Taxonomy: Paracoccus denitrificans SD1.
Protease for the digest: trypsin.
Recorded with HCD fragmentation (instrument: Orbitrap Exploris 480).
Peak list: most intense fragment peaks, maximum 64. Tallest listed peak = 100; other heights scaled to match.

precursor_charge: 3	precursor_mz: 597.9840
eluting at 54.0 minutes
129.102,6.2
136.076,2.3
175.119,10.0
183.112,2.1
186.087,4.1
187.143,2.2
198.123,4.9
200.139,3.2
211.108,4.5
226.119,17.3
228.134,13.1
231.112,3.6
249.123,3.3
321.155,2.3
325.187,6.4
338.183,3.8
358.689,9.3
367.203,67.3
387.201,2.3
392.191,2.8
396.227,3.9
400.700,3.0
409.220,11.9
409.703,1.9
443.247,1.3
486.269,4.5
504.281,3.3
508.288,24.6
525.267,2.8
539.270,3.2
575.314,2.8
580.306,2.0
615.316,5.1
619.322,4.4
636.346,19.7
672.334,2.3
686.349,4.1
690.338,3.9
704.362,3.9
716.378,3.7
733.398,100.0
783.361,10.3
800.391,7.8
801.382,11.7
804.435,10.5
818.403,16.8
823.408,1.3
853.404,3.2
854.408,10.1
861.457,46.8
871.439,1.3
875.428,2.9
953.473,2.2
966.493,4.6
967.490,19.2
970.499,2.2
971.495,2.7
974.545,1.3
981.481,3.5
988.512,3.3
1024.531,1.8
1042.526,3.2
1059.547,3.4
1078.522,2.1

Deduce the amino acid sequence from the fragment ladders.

Neutral mass 1790.930 Da (precursor m/z 597.9840, 3+).

y ions, from the C-terminus, starting at water plus a proton (19.018):
y1 175.119: +156.101 = R
y2 338.183: +163.064 = Y
y3 409.220: +71.037 = A
y4 508.288: +99.068 = V
y5 636.346: +128.058 = Q
y6 733.398: +97.052 = P
y7 804.435: +71.037 = A
y8 861.457: +57.022 = G
y9 974.545: +113.088 = L/I
MH+ exceeds the last y ion by 817.39, corresponding to a gap (residues unknown)

The b ions, taken from the N-terminus, build up from a proton (1.007):
b? 504.281: +503.274 = a gap (residues unknown)
b? 704.362: +200.081 = a gap that could be A + E, or C + P
b? 818.403: +114.041 = N
b? 988.512: +170.109 = a gap that could be A + V, or G + L/I
b? 1059.547: +71.035 = A

Result: [503.274 Da][200.081 Da]NLGAPQVAYR, incomplete where a mass is shown. I and L are not distinguished.

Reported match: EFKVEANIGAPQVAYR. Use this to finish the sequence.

503.274 Da is EFKV, whose residues add up to 503.274.
200.081 Da is EA, whose residues add up to 200.080.
Total: 1790.932 Da calculated, 1790.930 Da from the precursor.

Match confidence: firm, 99%
Assigned peaks:
- 733.398: y6
- 367.203: y6^2
- 861.457: y8
- 508.288: y4
- 636.346: y5
- 226.119: internal PQ
- 818.403: b7
- 228.134: internal NI
- 409.220: y3
- 801.382: b7-NH3
- 804.435: y7
- 175.119: y1
- 358.689: y6-NH3^2
- 800.391: b7-H2O
- 325.187: internal PQV
- 615.316: b5-H2O
- 198.123: internal PQ-CO
- 486.269: b4-H2O
- 619.322: y5-NH3
- 186.087: internal AN
- 686.349: b6-H2O
- 704.362: b6
- 396.227: internal APQV
- 338.183: y2
- 716.378: y6-NH3
- 1059.547: b10
- 249.123: a2
- 504.281: b4
- 988.512: b9
- 200.139: internal NI-CO
- 1042.526: b10-NH3
- 400.700: b7-H2O^2
- 392.191: y3-NH3
- 971.495: b9-H2O 13C
- 321.155: y2-NH3
- 136.076: imm. Y
- 387.201: b3-H2O
- 970.499: b9-H2O
- 409.703: b7^2
- 974.545: y9